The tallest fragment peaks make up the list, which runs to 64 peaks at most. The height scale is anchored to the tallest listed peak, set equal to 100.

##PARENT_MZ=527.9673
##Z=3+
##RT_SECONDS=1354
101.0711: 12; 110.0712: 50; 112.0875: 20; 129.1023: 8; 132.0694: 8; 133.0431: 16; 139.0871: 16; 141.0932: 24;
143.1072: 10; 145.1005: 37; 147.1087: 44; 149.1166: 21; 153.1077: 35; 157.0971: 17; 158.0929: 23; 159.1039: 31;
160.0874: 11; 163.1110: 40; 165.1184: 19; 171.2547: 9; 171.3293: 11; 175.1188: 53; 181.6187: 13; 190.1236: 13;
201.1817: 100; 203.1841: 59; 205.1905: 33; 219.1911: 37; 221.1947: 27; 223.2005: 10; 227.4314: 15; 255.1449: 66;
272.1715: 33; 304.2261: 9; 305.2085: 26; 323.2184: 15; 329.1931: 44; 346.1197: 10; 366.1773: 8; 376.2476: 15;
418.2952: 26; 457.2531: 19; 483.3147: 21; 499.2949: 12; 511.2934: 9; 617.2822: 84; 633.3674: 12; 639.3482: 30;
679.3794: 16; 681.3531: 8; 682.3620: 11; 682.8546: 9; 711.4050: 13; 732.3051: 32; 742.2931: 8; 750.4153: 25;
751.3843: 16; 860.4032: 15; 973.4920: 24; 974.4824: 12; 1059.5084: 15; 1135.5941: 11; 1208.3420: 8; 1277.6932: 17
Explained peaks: 175.1188: y1 +R | 272.1715: y2 +P | 457.2531: y4 +GQ | 617.2822: y5 +C[Carbamidomethyl] | 732.3051: y6 +D | 418.2952: b1 +[iTRAQ8plex]-I | 483.3147: b3^2+ +K[iTRAQ8plex]D | 158.0929: y1-NH3 | 255.1449: y2-NH3 | 346.1197: C[Carbamidomethyl]GQ internal | 101.0711: immonium Q | 112.0875: immonium R-NH3 | 133.0431: immonium C(cam)
Best candidate: [iTRAQ8plex]-IK[iTRAQ8plex]DC[Carbamidomethyl]GQPR (prob. 0.99)
Calculated monoisotopic mass: 1580.8918 Da
Matched intensity: 28%
Cleavages seen: 6 of 7
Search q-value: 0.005
Neutral mass: 1580.880 Da

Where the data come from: The sample analysed here came from Capra hircus. Recorded for this sample: strain: Anhui white goat; material: ovary; itraq mix: prepubertal and pubertal ovaries. The protein sample was treated with trypsin for digestion. Analysis was carried out on Q Exactive HF.